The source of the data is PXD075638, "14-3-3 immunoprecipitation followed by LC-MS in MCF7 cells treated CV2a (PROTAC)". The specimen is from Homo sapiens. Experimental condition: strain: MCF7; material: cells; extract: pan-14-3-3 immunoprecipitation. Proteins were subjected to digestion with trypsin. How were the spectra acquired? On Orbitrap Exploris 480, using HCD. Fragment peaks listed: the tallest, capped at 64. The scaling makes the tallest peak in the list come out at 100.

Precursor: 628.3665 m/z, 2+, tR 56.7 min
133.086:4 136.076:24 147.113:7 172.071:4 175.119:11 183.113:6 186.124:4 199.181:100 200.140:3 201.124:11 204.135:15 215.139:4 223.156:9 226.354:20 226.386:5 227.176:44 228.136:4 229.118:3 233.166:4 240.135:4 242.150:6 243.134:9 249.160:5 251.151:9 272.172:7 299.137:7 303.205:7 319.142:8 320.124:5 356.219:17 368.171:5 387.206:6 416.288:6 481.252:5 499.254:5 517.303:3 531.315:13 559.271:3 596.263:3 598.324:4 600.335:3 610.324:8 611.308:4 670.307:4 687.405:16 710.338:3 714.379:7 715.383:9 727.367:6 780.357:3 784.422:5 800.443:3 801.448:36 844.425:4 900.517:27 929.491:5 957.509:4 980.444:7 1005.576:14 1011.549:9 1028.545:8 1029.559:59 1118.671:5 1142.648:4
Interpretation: LIEVNGVDLVGK
Estimated confidence: secure, 99%
PTMs: none; Formula: C56H98N14O18; Calculated mass: 1254.7184 Da; Share of listed intensity explained: 60%; Bond coverage: 10 of 11; Species: Homo sapiens; Order taken from the database: G6-V7
Labelled peaks:
| m/z | ion |
|---|---|
| 147.113 | y1 |
| 204.135 | y2 |
| 303.205 | y3 |
| 416.288 | y4 |
| 531.315 | y5 |
| 687.405 | y7 |
| 801.448 | y8 |
| 900.517 | y9 |
| 1029.559 | y10 |
| 1142.648 | y11 |
| 227.176 | b2 |
| 356.219 | b3 |
| 186.124 | y2-H2O |
| 784.422 | y8-NH3 |
| 1011.549 | y10-H2O |
| 199.181 | a2 |
| 172.071 | internal NG |
| 201.124 | internal EV-CO |
| 215.139 | internal IE-CO |
| 229.118 | internal EV |
| 243.134 | internal IE |